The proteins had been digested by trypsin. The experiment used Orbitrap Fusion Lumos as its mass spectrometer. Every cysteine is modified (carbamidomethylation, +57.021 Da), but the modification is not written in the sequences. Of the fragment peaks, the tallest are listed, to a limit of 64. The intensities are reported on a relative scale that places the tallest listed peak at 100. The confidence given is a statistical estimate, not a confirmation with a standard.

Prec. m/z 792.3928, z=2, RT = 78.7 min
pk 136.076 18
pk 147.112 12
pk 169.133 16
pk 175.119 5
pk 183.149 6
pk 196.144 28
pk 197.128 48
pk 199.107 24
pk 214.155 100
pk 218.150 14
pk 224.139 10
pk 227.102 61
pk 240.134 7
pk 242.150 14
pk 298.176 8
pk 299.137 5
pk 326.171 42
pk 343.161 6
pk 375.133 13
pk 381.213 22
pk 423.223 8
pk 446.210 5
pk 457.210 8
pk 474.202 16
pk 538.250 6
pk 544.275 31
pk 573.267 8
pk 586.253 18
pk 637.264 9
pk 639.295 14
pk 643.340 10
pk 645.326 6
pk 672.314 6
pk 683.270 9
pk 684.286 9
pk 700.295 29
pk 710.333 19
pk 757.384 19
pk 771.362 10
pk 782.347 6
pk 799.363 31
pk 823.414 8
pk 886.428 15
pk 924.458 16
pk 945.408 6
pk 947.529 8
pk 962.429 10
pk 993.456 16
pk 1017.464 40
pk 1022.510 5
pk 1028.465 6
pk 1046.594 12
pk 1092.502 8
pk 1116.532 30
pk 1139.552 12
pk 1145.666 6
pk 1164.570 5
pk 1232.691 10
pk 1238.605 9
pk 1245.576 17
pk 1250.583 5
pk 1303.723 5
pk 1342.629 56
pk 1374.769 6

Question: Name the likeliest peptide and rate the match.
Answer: QIPEVMENVYYAK
Est. probability: 99%

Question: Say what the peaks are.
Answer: 214.155 [a2] | 1342.629 [y11] | 326.171 [int(PEV)] | 1017.464 [y8] | 544.275 [y4] | 1116.532 [y9] | 700.295 [int(PEVMEN)] | 381.213 [y3] | 757.384 [y6] | 136.076 [Y immonium] | 586.253 [int(PEVME)] | 1245.576 [y10] | 474.202 [int(VMEN)] | 886.428 [y7] | 218.150 [y2] | 242.150 [b2] | 375.133 [int(MEN)] | 147.112 [y1] | 643.340 [y5] | 224.139 [b2-H2O] | 457.210 [int(PEVM)] | 343.161 [int(ENV)]

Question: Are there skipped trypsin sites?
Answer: Count: 0.

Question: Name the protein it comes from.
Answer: Alpha-carbonic anhydrase domain-containing protein (g.42336, A0A1B6GVU7, Cuerna arida), residues 813 to 825.

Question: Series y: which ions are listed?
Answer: y1, y2, y3, y4, y5, y6, y7, y8, y9, y10 and y11.